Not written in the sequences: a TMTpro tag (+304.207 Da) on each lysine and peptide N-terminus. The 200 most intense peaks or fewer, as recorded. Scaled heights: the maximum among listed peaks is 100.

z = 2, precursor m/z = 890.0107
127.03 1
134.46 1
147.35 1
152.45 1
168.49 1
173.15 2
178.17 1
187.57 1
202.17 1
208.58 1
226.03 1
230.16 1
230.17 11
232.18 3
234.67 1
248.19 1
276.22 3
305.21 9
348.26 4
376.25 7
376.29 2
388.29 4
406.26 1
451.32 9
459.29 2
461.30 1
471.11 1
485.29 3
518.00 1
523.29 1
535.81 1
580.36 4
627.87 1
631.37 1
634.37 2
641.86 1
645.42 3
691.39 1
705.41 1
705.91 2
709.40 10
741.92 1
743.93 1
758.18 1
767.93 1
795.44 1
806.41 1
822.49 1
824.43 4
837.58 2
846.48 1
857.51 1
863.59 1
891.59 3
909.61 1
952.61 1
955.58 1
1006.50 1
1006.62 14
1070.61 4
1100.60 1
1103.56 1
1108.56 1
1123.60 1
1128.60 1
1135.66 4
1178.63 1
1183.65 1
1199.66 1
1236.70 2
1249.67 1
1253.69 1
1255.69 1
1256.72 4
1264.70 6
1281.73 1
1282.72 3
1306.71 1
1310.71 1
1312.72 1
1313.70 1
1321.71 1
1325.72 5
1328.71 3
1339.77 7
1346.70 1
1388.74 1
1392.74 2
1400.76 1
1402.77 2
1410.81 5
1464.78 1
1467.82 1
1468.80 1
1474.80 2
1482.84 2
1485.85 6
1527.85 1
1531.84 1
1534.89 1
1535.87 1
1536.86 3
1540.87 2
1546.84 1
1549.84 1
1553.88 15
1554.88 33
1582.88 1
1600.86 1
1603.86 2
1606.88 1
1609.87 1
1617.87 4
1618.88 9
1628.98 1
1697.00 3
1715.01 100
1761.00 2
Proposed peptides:
  AM(+15.99)KDEEK (prob. 0.99)
Calculated monoisotopic mass: 1778.0066 Da
Share of listed intensity explained: 25%
Bonds covered: 6 of 6
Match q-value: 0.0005
Annotated peaks:
ion	m/z
y1	451.32
y2	580.36
y3	709.40
y4	824.43
b1	376.25
b2	523.29
b3	955.58
b4	1070.61
b4(2+)	535.81
b5	1199.66
b6	1328.71
y3-18	691.39
y4-18	806.41
y6-64	1339.77
b2-64	459.29
b3-64	891.59
b4-64	1006.62
b5-64	1135.66
b6-64	1264.70
a1	348.26
intact tag	305.21

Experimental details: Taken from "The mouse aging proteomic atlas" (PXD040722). Biological source: Mus musculus. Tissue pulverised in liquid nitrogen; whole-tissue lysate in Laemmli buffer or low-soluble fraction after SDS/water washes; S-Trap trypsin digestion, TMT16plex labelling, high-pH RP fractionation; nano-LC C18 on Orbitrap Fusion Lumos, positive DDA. Sample details: strain: C57BL/6J; genotype: wild type; mixed in run: ages 6, 15, 24 and 30 months. Digestion enzyme: trypsin. Instrument used: Orbitrap Fusion Lumos.